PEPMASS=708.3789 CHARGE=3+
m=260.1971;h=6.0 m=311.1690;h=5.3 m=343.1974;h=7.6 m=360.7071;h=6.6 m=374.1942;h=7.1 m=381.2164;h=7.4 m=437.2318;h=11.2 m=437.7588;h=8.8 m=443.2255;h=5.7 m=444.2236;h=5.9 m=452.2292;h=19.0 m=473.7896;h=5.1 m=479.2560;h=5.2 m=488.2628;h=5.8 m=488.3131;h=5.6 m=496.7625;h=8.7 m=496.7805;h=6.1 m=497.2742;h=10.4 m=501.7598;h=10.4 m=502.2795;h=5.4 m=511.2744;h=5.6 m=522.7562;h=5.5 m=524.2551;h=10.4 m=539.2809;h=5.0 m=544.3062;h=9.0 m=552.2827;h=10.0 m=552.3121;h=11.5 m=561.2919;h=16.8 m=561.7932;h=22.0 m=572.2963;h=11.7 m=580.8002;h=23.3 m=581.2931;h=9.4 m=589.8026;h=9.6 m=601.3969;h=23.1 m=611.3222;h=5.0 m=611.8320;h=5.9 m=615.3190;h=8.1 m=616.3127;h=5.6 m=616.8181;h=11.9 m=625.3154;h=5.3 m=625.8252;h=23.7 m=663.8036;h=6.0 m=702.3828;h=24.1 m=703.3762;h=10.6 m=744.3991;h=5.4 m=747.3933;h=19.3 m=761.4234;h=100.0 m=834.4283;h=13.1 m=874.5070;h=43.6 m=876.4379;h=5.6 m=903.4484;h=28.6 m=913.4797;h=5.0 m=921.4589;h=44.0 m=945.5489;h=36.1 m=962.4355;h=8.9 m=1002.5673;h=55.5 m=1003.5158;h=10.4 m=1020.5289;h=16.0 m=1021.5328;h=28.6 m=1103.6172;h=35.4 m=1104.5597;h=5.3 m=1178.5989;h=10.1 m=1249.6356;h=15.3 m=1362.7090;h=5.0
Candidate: IWHPNVSSVTGAIC(cam)LDILK 99%
Molecular formula: C96H155N25O27S
Precursor error: -4.5 ppm
Intensity explained: 72%
Backbone bonds with an ion: 12 of 18
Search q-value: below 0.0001
Precursor neutral mass: 2122.115 Da
Residues the ladder does not order: I1-H3, P4-V6, D16-I17, L18-K19
Matched peaks:
260.1971  y2
343.1974  int TGAI
381.2164  y6++
437.2318  b3
437.7588  y7++
452.2292  b8-H2O++
488.3131  y4
501.7598  b9-H2O++
552.2827  b10-H2O++
552.3121  y10++
561.2919  b10++
561.7932  b10++ isotope
580.8002  b11-H2O++
581.2931  b11-NH3++
589.8026  b11++
601.3969  y5
616.3127  b12-H2O++
625.3154  b12++
702.3828  precursor-H2O+++
744.3991  y6-NH3
747.3933  b6
761.4234  y6
834.4283  b7
874.5070  y7
903.4484  b8-H2O
921.4589  b8
945.5489  y8
1002.5673  y9
1020.5289  b9
1103.6172  y10
1104.5597  b10-NH3
1178.5989  b11
1249.6356  b12
1362.7090  b13

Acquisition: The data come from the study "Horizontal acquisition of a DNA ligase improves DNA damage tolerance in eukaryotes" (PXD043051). The analysed material came from Adineta vaga. Experimental condition: material: whole animal soluble protein extract. Proteins were cut into peptides with trypsin. Measurements were performed with timsTOF Pro as the instrument.